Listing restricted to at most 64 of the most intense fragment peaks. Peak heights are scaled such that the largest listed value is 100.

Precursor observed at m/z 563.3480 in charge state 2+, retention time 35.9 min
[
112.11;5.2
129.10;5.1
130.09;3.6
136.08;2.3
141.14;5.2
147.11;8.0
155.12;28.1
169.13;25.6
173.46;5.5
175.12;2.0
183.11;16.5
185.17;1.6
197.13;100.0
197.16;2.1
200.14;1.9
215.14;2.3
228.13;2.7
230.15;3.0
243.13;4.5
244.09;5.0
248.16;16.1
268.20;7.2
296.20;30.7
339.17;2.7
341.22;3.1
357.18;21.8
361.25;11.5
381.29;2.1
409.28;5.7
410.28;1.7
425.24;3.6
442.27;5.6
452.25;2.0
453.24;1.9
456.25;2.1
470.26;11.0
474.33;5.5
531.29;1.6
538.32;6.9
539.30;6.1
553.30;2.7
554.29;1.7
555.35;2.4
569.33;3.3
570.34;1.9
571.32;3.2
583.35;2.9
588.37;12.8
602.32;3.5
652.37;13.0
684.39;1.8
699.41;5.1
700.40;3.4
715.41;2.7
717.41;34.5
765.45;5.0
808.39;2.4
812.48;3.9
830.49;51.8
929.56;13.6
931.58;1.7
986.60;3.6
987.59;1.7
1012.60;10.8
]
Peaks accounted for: {"112.11": "a_1", "129.10": "y_1-H2O", "130.09": "y_1-NH3", "147.11": "y_1", "169.13": "a_2", "197.13": "b_2", "200.14": "internal-NL-CO", "215.14": "internal-LT", "228.13": "internal-NL", "230.15": "y_2-H2O", "243.13": "internal-IE", "244.09": "internal-EN", "248.16": "y_2", "268.20": "a_3", "296.20": "b_3", "339.17": "internal-IEN-H2O", "341.22": "internal-NLL", "357.18": "internal-IEN", "361.25": "y_3", "381.29": "a_4", "409.28": "b_4", "442.27": "internal-NLLT", "456.25": "internal-VIEN", "470.26": "internal-IENL", "474.33": "y_4", "538.32": "b_5", "588.37": "y_5", "652.37": "b_6", "699.41": "y_6-H2O", "700.40": "y_6-NH3", "717.41": "y_6", "765.45": "b_7", "830.49": "y_7", "929.56": "y_8"}
Peptide: [+26.0157]-IGVIENLLTK
P(correct): 85%
Other candidates: anything else 15%
PTMs: an acetaldehyde adduct on the N-terminus | Calculated monoisotopic mass: 1124.6805 Da | Precursor mass error: +0.8 ppm | Bonds covered: 8 of 9 | Protein: Phosphoglycerate kinase (pgk, Q8RFN7) | Protein positions: 209-218 | Protein's organism: Fusobacterium nucleatum | Measured neutral mass: 1124.681 Da | Order not shown by the fragments: I1-G2

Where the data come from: The biological material was derived from Fusobacterium nucleatum subsp. nucleatum ATCC 23726. The sample: strain: ATCC 23726. The enzyme used for digestion was trypsin. Mass spectrometer: Orbitrap Fusion. Fragmentation method: HCD.